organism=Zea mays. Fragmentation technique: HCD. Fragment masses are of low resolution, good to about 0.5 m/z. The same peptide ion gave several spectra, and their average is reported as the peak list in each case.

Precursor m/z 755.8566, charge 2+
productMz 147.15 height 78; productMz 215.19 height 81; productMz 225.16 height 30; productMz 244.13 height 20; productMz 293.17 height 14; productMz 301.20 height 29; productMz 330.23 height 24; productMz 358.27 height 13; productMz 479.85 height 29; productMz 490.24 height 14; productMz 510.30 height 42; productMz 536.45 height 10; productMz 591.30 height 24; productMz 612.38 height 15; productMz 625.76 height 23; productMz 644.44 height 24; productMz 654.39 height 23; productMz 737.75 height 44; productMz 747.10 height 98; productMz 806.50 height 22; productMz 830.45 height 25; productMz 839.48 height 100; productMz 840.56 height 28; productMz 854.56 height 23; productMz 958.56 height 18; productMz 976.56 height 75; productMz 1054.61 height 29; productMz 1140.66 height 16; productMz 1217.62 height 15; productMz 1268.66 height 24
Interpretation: ELEYHTVEAYEK - 0.99
Modifications: none; Calculated monoisotopic mass: 1509.6987 Da; Backbone bonds with an ion: 5 of 11
Ions assigned: 147.15 = y1, 215.19 = a2, 225.16 = b2-H2O, 479.85 = y8-H2O++, 510.30 = y4, 644.44 = a5, 654.39 = b5-H2O, 747.10 = p-H2O++, 839.48 = y7, 840.56 = y7 M+1, 854.56 = b7-H2O, 958.56 = y8-H2O, 976.56 = y8, 1054.61 = b9-H2O, 1217.62 = b10-H2O, 1268.66 = y10